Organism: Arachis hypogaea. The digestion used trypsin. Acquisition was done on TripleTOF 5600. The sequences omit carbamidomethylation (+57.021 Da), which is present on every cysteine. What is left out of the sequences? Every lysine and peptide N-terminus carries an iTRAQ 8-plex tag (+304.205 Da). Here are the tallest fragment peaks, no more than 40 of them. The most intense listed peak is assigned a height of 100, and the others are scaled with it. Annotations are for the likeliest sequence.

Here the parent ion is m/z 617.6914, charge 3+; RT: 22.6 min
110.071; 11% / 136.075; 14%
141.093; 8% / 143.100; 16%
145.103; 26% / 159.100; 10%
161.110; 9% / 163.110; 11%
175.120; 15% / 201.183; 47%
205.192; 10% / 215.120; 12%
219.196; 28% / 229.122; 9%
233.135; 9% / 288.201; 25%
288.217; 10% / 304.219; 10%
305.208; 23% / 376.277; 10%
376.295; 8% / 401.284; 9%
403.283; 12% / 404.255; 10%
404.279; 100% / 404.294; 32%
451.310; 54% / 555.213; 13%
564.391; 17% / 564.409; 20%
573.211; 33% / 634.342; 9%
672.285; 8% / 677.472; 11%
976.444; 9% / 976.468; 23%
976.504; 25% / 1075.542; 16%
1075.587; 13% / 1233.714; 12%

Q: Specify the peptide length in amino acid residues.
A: The peptide has 12 residues.

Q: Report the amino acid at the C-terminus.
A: Lysine, K.

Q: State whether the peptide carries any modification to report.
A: No, nothing to report.

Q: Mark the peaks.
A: [(451.310, "y(1)"), (564.409, "y(2)"), (677.472, "y(3)"), (404.279, "b(1)"), (976.504, "b(7)"), (1075.542, "b(8)"), (376.277, "a(1)"), (573.211, "int. PEGSSD"), (305.208, "whole tag")]

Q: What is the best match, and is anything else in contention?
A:
#1 VPEGSSDVVLLK: 99%